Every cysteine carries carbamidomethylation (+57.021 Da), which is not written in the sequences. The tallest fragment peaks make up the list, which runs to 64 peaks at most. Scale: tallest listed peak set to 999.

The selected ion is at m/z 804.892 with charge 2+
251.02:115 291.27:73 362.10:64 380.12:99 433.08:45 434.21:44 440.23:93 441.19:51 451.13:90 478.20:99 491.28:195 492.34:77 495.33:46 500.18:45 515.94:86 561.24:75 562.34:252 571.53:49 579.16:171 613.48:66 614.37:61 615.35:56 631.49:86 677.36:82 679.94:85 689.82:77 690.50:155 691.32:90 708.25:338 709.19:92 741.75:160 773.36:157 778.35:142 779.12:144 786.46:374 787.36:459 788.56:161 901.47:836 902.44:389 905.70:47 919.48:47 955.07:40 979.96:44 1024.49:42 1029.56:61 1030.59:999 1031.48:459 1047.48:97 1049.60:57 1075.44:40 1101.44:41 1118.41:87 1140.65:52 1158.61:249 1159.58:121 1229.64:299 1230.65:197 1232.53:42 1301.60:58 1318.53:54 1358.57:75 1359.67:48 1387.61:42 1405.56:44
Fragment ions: no ion series assigned
Suggested sequence: no peptide assigned
Precursor neutral mass: 1607.769 Da

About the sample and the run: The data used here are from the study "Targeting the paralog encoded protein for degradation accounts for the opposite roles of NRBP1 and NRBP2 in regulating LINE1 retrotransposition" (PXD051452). Species: Homo sapiens. The sample: strain: MCF-7; material: cells; extract: immunoprecipitate, in-gel trypsin digest. The protease used was trypsin. Fragment tolerance: 0.5 m/z.